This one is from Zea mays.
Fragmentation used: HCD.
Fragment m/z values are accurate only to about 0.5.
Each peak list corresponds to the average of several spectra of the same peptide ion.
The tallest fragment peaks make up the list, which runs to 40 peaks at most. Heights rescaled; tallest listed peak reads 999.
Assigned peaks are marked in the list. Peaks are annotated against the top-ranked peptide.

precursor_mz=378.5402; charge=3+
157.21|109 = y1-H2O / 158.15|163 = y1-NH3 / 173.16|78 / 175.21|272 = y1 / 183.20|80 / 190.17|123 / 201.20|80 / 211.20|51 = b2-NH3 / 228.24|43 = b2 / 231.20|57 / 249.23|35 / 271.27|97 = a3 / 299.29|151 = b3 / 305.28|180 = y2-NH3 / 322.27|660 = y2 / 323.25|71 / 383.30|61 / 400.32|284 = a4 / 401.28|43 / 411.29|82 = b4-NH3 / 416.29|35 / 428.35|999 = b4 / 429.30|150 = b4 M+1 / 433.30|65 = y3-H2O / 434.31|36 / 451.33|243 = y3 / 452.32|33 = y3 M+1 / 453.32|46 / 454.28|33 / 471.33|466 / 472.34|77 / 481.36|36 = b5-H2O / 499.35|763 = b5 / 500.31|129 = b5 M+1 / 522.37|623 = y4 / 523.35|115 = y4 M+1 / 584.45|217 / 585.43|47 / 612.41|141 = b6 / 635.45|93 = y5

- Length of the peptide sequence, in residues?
  10 residues.

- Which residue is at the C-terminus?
  Arginine (R)

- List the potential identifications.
  RAAEALAEFR, probability 0.99

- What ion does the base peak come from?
  m/z 428.35: b4, the first 4 residues (RAAE), charge 1+.

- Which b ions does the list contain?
  b2, b3, b4, b5 and b6.

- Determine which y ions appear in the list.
  y1, y2, y3, y4 and y5.